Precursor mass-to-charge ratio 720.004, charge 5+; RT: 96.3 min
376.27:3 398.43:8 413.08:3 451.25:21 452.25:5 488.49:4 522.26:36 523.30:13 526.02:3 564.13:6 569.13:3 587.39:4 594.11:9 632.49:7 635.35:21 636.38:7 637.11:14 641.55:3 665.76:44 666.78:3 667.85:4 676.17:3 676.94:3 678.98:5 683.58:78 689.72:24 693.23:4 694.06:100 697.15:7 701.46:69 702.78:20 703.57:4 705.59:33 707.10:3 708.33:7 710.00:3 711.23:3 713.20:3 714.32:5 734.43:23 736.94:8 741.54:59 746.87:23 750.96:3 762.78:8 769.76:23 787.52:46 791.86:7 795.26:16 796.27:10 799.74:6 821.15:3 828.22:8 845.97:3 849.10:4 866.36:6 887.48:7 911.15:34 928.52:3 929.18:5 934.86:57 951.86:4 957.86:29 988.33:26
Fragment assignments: [(451.25, "y3"), (522.26, "y4"), (635.35, "y5"), (795.26, "y6"), (398.43, "y6^2"), (866.36, "y7"), (787.52, "y14^2"), (911.15, "b21^3"), (934.86, "b22^3"), (452.25, "y3 13C"), (523.30, "y4 13C"), (636.38, "y5 13C"), (796.27, "y6 13C")]
Assignment: [+229.1629]-SNK[+229.1629]PIHTIILNPHVHLVGDDAAC[+57.0215]IAYIR
ID confidence: 0.98
Not ruled out: nothing close
Modifications: a TMT 6/10/11-plex tag on the N-terminus, a TMT 6/10/11-plex tag on K3 and carbamidomethylation on C23; Calculated mass: 3594.9863 Da; Backbone bonds with an ion: 6 of 27; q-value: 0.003; Source protein: Calcium/calmodulin-dependent protein kinase type II subunit delta (Camk2d, Q6PHZ2)

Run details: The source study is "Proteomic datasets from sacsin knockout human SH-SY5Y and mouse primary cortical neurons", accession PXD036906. Species sampled: Mus musculus. The proteins were cleaved with trypsin. Method used for fragmentation: CID. Fragment tolerance: 0.5 m/z.